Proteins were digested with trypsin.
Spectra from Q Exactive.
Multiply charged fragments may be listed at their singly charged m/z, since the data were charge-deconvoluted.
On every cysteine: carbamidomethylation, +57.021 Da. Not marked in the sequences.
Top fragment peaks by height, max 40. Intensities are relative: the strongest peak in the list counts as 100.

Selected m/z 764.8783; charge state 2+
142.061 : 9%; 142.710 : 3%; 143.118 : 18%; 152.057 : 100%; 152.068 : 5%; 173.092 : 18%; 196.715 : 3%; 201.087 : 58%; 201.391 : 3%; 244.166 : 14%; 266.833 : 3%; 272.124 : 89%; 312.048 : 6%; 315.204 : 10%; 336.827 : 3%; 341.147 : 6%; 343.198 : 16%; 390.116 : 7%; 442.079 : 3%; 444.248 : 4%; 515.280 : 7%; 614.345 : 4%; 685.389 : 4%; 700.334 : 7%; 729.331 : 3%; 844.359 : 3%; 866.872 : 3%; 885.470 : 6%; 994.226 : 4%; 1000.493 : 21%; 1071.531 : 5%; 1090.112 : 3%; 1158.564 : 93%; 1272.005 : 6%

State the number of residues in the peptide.
Residues: 16.

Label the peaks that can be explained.
| m/z | ion |
|---|---|
| 244.166 | y2 |
| 315.204 | y3 |
| 444.248 | y4 |
| 515.280 | y5 |
| 614.345 | y6 |
| 685.389 | y7 |
| 885.470 | y9 |
| 1000.493 | y10 |
| 1071.531 | y11 |
| 1158.564 | y12 |
| 201.087 | b2 |
| 272.124 | b3 |
| 844.359 | b9 |
| 173.092 | a2 |

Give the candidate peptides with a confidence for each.
AEAVSADAEAVAEAPK (near certain)

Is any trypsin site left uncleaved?
No missed sites.